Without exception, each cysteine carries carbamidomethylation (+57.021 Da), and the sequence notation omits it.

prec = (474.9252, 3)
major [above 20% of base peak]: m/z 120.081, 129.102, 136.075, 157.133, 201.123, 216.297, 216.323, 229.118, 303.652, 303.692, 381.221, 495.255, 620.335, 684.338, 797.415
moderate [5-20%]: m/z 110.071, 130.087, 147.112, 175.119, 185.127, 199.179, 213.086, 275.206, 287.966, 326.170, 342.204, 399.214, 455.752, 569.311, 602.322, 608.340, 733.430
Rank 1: QGVLDLIDFM(ox)KK 0.99
Mods: oxidation on M10 | Formula: C64H107N15O19S | Precursor error: -3.6 ppm | Share of listed intensity explained: 53% | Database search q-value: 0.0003 | Protein: Phosphoserine aminotransferase (serC, Q8DSV3) | Location: 346-357 | Species: Streptococcus mutans | Residues whose order the peaks leave open: Q1-D5, F9-M10
Peak identities:
F immonium	120.08
y1-H2O	129.10
y1-NH3	130.09
y1	147.11
y2	275.21
b4-NH3	381.22
y6 2+	399.21
y7 2+	455.75
b5-H2O	495.26
y4	569.31
b6-H2O	608.34
y5-CH4SO	620.34
y5	684.34
y6	797.42

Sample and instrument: Sample species: Streptococcus mutans serotype C. Conditions of this sample: material: cytoplasmic membrane; medium: Terleckyj defined medium; genotype: wild type. Digestion of the proteins employed trypsin. Analysis was carried out on Q Exactive HF.